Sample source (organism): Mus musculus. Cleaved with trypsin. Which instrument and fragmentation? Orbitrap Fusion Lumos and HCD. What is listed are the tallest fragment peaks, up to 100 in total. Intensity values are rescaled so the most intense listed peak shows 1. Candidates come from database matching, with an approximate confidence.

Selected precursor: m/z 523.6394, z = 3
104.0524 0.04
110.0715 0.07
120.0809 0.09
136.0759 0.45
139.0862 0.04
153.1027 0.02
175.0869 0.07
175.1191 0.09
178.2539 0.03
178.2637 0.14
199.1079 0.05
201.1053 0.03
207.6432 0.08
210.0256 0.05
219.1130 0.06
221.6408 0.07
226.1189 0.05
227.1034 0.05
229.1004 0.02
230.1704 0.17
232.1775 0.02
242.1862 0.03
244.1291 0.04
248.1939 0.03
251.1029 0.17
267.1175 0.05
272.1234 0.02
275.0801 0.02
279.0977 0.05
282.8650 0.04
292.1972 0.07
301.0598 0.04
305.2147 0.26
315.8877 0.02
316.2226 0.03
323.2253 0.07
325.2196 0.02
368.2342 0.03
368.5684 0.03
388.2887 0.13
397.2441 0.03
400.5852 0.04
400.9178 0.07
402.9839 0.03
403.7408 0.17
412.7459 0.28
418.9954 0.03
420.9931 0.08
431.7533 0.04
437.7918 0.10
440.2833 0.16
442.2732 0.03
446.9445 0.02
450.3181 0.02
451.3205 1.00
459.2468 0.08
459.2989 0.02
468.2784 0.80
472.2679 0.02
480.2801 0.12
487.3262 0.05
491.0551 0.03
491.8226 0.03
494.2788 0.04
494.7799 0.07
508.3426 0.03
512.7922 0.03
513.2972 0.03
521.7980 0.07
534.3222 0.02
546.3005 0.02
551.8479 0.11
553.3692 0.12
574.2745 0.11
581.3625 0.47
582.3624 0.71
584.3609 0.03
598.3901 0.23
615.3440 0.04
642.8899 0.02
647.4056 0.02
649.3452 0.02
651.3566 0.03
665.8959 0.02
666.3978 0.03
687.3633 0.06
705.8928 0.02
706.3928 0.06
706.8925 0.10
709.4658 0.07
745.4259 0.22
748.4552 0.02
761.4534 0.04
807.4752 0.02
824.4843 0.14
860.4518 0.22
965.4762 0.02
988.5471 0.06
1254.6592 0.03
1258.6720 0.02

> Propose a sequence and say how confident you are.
{"YIK[+304.2071]DYMK[+304.2071]": "strong, 90%"}

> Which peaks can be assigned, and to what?
ion	m/z
y1	451.3205
y2	582.3624
y3	745.4259
y4	860.4518
b4	824.4843
b4^2	412.7459
b5^2	494.2788
b4-H2O^2	403.7408
imm M	104.0524
imm Y	136.0759
intact tag	305.2147

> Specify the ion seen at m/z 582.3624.
The signal at m/z 582.3624 corresponds to y2, namely the last 2 residues (MK), charge 1+.

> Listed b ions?
b4 and b5.

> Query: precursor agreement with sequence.
A theoretical m/z of 523.6383 puts the error at +2.2 ppm.